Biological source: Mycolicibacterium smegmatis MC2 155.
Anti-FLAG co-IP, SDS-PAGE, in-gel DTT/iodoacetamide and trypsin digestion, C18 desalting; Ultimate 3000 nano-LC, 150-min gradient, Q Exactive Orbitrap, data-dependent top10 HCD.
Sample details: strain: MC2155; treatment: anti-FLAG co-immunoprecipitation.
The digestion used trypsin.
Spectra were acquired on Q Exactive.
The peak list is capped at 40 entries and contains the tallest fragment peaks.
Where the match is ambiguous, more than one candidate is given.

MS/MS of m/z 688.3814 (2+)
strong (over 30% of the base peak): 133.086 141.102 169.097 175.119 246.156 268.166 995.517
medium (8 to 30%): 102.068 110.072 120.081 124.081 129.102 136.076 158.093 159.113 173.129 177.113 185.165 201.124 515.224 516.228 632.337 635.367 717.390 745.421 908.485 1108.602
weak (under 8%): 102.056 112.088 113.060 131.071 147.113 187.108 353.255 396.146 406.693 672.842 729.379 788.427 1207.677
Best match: PAVISYLTVADAR
Assignment confidence: confident, 99%
Formula: C62H102N16O19
Monoisotopic mass: 1374.7507 Da
Precursor error: -1.8 ppm
Cleavages seen: 8 of 12
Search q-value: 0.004
Organism: Mycolicibacterium smegmatis
Measured neutral mass: 1374.748 Da
Order not fixed by the main ion series: P1-A2, T8-D11
Peaks accounted for: 112.088 immonium R-NH3; 136.076 immonium Y; 141.102 a_2+; 158.093 y_1-NH3+; 169.097 b_2+; 173.129 internal IS-CO; 175.119 y_1+; 201.124 internal IS; 246.156 y_2+; 268.166 b_3+; 632.337 y_6+; 745.421 y_7+; 908.485 y_8+; 995.517 y_9+; 1108.602 y_10+; 1207.677 y_11+